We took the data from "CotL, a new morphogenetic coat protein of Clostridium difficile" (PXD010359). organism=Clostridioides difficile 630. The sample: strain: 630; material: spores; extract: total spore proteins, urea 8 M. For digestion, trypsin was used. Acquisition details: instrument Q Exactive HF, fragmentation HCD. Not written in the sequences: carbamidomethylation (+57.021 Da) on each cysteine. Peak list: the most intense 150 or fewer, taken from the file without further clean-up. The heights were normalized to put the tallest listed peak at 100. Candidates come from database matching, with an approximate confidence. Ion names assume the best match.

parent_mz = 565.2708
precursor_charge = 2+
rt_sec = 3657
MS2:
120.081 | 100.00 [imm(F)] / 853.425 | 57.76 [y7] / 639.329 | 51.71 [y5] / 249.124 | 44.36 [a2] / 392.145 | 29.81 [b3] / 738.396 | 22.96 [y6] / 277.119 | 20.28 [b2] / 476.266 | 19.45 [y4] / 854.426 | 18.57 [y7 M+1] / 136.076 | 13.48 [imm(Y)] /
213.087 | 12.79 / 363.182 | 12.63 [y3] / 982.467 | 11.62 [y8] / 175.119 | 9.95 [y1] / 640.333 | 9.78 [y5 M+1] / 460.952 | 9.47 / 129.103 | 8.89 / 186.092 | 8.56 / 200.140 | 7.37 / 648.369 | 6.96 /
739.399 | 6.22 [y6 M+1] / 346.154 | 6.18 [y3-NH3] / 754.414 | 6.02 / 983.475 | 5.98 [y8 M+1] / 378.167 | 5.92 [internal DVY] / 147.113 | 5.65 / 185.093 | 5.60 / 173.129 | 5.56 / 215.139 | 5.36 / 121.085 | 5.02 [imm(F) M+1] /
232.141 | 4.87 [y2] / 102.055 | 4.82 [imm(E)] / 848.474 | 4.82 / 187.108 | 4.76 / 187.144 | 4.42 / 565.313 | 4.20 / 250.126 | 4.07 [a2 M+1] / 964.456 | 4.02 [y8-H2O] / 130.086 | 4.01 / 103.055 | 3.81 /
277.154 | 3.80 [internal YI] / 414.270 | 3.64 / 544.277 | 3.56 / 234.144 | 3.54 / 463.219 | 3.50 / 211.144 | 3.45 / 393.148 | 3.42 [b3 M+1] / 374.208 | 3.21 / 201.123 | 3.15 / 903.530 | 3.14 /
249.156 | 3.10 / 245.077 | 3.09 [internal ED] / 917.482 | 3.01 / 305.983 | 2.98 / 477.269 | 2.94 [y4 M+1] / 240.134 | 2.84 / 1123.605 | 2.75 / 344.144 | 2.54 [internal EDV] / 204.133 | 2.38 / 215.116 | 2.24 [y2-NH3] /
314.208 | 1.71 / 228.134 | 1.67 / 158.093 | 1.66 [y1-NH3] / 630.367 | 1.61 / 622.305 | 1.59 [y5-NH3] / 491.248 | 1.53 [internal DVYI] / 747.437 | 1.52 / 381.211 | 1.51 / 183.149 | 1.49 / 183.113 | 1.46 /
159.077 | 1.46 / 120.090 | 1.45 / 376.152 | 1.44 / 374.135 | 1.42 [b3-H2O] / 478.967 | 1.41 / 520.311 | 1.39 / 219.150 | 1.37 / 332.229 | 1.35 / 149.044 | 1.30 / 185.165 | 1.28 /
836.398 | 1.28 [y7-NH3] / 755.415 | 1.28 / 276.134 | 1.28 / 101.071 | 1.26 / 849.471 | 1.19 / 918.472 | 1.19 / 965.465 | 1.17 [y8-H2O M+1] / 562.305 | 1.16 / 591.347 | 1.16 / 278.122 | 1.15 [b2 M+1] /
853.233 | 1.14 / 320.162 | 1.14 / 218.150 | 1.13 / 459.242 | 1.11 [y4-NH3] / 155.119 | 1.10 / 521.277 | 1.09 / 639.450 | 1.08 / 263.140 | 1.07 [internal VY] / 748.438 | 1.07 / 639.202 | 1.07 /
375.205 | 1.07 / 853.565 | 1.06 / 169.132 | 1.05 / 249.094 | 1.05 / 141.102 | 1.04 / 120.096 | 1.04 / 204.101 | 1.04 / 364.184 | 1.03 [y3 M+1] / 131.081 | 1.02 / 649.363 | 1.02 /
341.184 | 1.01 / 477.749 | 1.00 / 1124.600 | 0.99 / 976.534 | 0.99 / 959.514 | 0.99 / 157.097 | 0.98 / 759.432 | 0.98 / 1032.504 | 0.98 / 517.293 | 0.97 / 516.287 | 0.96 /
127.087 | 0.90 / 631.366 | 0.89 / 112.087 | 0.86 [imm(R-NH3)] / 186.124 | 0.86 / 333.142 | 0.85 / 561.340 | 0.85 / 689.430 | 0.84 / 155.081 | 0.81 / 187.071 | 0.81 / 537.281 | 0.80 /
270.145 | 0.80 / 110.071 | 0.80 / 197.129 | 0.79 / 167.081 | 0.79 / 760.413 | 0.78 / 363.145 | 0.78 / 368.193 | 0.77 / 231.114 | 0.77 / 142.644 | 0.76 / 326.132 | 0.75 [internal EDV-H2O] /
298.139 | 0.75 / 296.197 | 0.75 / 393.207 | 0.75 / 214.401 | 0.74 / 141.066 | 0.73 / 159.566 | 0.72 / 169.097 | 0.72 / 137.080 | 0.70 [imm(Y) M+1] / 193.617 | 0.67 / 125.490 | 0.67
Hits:
* FEDVYIMGR (high)
Mods: none
Chemical formula: C51H76N12O15S
Precursor error: -0.3 ppm
Intensity explained: 68%
Backbone bonds with an ion: 8 of 8
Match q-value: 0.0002
Protein match: Acetyltransferase (CD630_21250, Q185R3)
Location: 160-168
Measured neutral mass: 1128.527 Da
Order taken from the database: none